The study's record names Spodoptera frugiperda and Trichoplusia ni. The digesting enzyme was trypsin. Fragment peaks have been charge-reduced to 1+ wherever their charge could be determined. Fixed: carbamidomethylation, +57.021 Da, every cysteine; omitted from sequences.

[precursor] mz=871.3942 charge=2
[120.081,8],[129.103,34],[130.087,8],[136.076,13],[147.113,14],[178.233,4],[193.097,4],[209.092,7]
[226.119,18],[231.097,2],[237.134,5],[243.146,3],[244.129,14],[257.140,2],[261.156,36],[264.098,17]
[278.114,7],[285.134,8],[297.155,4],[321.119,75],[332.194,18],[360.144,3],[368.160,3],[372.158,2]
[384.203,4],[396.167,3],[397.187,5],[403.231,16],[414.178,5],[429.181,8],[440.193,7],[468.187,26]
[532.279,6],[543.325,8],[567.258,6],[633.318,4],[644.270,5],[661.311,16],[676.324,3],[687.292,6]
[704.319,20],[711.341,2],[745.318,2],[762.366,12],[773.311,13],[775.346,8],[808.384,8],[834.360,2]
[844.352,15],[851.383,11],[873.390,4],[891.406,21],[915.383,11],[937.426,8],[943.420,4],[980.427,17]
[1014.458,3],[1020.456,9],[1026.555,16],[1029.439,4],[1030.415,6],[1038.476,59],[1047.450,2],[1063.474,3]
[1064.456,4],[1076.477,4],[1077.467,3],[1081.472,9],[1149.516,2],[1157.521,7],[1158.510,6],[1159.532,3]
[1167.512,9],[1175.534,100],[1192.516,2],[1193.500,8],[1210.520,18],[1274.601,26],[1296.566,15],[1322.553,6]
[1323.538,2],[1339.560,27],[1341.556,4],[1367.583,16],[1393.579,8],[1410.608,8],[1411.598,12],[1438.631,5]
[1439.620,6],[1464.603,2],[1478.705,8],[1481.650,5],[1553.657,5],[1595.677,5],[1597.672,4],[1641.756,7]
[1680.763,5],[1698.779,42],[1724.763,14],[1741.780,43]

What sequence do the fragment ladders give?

Precursor neutral mass is 1740.774 Da (m/z 871.3942, charge state 2+).

y ladder (C-terminus first), start = water + proton (19.018):
y1 147.113: +128.095 = K
y2 261.156: +114.043 = N
y3 332.194: +71.038 = A
y4 403.231: +71.037 = A
y5 532.279: +129.048 = E
y6 661.311: +129.032 = E
y7 762.366: +101.055 = T
y8 891.406: +129.040 = E
y9 1038.476: +147.070 = F
y10 1175.534: +137.058 = H
y11 1274.601: +99.067 = V
y13 1478.705: +204.104 = tentatively F + G, order unknown
y14 1641.756: +163.051 = Y
MH+ minus the last y ion: 100.03 = G with the terminal +43.01

b series (read from the N-terminus; start 1.007, a proton):
b(n) 264.098: +263.091 = a gap, left open
b(n) 321.119: +57.021 = G
b(n) 468.187: +147.068 = F
b(n) 567.258: +99.071 = V
b(n) 704.319: +137.061 = H
b(n) 851.383: +147.064 = F
b(n) 980.427: +129.044 = E
b(n) 1081.472: +101.045 = T
b(n) 1210.520: +129.048 = E
b(n) 1339.560: +129.040 = E
b(n) 1410.608: +71.048 = A
b(n) 1481.650: +71.042 = A
b(n) 1595.677: +114.027 = N
How far from the last b ion to MH+ minus water? 128.09 = K

matched_peptide = [Carbamyl]-GYGFVHFETEEAANK; calculated_mass = 1740.774 Da.

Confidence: good
Identified fragments: 120.08 is imm F, 129.10 is y1-18, 130.09 is y1-17, 136.08 is imm Y, 147.11 is y1, 231.10 is ET internal, 237.13 is VH internal, 243.15 is y2-18, 244.13 is y2-17, 257.14 is HF-28 internal, 261.16 is y2, 264.10 is b2, 285.13 is HF internal, 321.12 is b3, 332.19 is y3, 368.16 is YGF internal, 384.20 is FVH internal, 396.17 is HFE-18 internal, 403.23 is y4, 414.18 is HFE internal, 440.19 is a4, 468.19 is b4, 532.28 is y5, 567.26 is b5, 661.31 is y6, 676.32 is a6, 704.32 is b6, 711.34 is y12^2, 762.37 is y7, 851.38 is b7, 873.39 is y8-18, 891.41 is y8, 980.43 is b8, 1020.46 is y9-18, 1038.48 is y9, 1063.47 is b9-18, 1081.47 is b9, 1157.52 is y10-18, 1158.51 is y10-17, 1175.53 is y10, 1192.52 is b10-18, 1210.52 is b10, 1274.60 is y11, 1339.56 is b11, 1410.61 is b12, 1478.71 is y13, 1481.65 is b13, 1595.68 is b14, 1641.76 is y14, 1741.78 is prec